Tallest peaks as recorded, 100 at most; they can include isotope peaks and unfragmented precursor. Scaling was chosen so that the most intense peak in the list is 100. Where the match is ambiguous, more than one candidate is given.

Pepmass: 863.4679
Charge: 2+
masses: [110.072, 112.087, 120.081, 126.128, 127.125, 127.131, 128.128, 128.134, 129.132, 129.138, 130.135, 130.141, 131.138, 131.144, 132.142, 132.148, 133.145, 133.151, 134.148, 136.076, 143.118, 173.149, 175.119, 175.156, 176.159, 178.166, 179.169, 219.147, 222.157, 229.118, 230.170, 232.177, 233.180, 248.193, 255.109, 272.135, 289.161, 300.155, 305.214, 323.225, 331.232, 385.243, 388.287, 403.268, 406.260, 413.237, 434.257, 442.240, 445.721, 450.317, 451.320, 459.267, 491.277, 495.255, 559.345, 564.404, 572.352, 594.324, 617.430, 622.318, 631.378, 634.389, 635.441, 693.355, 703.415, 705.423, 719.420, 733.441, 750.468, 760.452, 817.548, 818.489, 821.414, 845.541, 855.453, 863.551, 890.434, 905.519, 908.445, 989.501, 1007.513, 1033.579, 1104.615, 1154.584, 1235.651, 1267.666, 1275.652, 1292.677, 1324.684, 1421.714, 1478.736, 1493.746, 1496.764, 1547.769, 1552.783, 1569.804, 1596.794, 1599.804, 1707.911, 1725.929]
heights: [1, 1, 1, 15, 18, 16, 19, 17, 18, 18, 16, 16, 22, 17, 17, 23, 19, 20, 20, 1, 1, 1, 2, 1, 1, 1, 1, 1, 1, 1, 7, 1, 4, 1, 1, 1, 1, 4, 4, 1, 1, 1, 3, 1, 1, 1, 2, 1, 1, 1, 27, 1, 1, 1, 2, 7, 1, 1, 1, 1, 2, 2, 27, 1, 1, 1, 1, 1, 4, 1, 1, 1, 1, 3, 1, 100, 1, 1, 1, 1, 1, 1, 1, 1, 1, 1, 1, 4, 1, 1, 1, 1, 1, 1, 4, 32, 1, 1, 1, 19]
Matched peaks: 175.119 y1, 289.161 y2, 459.267 y4, 572.352 y5, 719.420 y6, 818.489 y7, 905.519 y8, 1033.579 y9, 1104.615 y10, 1235.651 y11, 1292.677 y12, 434.257 b1, 491.277 b2, 622.318 b3, 693.355 b4, 821.414 b5, 908.445 b6, 1007.513 b7, 1154.584 b8, 1267.666 b9, 1324.684 b10, 272.135 y2-NH3, 442.240 y4-NH3, 1275.652 y12-NH3, 890.434 b6-H2O, 989.501 b7-H2O, 406.260 a1, 594.324 a3, 1725.929 p, 112.087 imm(R-NH3), 120.081 imm(F), 305.214 cleaved tag, 126.128 tag reporter, 127.125 tag reporter, 127.131 tag reporter, 128.128 tag reporter, 128.134 tag reporter, 129.132 tag reporter, 129.138 tag reporter, 130.135 tag reporter, 130.141 tag reporter, 131.138 tag reporter, 131.144 tag reporter, 132.142 tag reporter, 132.148 tag reporter, 133.145 tag reporter, 133.151 tag reporter, 134.148 tag reporter
Leading candidate: (+304.21)-EGMAQSVFLGINR [90%]
Modifications: a TMTpro tag on the N-terminus
Elemental formula: C69[13C]7H125N19[15N]2O22S
Monoisotopic mass: 1724.9204 Da
Precursor mass error: +0.5 ppm
Matched intensity: 58%
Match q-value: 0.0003

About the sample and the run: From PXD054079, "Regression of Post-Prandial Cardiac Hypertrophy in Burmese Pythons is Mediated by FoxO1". Organism(s): Python bivittatus. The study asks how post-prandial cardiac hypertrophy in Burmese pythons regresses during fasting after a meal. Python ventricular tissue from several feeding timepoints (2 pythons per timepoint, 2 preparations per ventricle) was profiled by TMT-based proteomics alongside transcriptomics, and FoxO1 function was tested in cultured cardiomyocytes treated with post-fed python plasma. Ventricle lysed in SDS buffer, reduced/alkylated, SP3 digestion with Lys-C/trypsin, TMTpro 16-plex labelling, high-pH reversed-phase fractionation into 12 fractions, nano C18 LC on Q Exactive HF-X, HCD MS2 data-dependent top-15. Sample details: material: heart ventricle tissue; mixed: pooled feeding timepoints (TMT multiplex). Proteolytic enzyme: trypsin. Spectra were acquired on Q Exactive HF-X. Where isotope peaks gave a fragment's charge, it was converted to its singly charged m/z.